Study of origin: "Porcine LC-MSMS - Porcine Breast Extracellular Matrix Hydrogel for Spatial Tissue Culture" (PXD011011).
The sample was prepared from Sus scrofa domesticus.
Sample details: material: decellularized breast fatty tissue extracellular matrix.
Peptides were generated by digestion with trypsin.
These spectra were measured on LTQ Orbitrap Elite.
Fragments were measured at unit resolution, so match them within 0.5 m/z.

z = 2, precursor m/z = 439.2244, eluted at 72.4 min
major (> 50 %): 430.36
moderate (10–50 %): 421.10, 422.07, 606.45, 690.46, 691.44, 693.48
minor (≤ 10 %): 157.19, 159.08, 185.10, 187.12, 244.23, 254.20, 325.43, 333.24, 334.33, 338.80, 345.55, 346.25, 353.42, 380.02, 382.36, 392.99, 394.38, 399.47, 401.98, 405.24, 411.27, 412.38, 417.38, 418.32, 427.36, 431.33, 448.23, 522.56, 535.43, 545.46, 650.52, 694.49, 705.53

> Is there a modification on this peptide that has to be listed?
No.

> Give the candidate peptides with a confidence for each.
ALSASDWK
Probability correct: 0.99

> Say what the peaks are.
157.19 = a2; 159.08 = W immonium; 185.10 = b2; 244.23 = a3; 254.20 = b3-H2O; 325.43 = b4-H2O; 333.24 = y2; 412.38 = b5-H2O; 448.23 = y3; 535.43 = y4; 545.46 = b6; 606.45 = y5; 693.48 = y6; 694.49 = y6 13C

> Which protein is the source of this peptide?
Ig lambda chain C region (P01846), residues 72 to 79; the same sequence is also encoded elsewhere (other genes: 12).

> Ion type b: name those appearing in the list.
b2 and b6.